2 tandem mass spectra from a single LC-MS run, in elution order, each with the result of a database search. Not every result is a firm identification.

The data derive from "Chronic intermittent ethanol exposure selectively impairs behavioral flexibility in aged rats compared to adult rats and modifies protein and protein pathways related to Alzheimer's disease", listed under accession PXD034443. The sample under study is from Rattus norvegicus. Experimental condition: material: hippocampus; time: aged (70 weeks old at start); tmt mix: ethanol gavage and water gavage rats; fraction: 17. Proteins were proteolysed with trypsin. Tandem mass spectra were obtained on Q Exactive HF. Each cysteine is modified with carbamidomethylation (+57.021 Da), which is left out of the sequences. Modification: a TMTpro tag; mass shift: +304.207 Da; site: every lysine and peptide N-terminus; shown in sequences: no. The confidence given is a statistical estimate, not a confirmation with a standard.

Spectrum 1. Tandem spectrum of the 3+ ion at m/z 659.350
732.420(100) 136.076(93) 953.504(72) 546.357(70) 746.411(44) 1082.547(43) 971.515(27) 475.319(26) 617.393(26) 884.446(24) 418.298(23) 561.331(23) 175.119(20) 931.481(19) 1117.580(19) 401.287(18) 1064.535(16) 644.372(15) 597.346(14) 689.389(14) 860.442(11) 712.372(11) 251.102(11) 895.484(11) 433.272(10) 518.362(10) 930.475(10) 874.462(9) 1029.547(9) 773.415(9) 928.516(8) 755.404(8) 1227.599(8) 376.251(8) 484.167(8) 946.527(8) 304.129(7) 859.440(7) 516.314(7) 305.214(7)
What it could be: unassigned
Measured neutral mass: 1975.028 Da

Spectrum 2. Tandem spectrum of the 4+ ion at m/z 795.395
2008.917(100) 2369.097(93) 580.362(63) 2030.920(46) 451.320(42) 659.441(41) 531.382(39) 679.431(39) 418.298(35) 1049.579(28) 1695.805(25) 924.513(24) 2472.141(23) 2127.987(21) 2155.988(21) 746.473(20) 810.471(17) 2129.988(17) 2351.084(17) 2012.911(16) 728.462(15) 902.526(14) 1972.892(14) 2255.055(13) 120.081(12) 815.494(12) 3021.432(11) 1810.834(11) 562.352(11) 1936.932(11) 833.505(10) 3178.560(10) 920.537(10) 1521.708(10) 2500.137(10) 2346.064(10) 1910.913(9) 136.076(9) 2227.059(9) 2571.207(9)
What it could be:
- ILQSSSEVGYDAMLGDFVNMVEK + a calcium ion in place of two protons (+37.947 Da) (site open), probability 90%
Measured neutral mass: 3177.551 Da
Annotation: 120.081 immonium F | 136.076 immonium Y | 418.298 b1 | 451.320 y1 | 531.382 b2 | 562.352 y2-H2O | 580.362 y2 | 659.441 b3 | 679.431 y3 | 728.462 b4-H2O | 746.473 b4 | 810.471 y4 | 815.494 b5-H2O | 833.505 b5 | 902.526 b6-H2O | 920.537 b6 | 924.513 y5 | 1049.579 b7 | 1521.708 b11 | 1810.834 y13 | 2008.917 b16 | 2012.911 y15-H2O | 2030.920 y15 | 2127.987 a17 | 2129.988 y16 | 2155.988 b17 | 2227.059 a18 | 2255.055 b18 | 2346.064 y18 | 2351.084 b19-H2O | 2369.097 b19 | 2472.141 a20 | 2500.137 b20 | 3178.560 p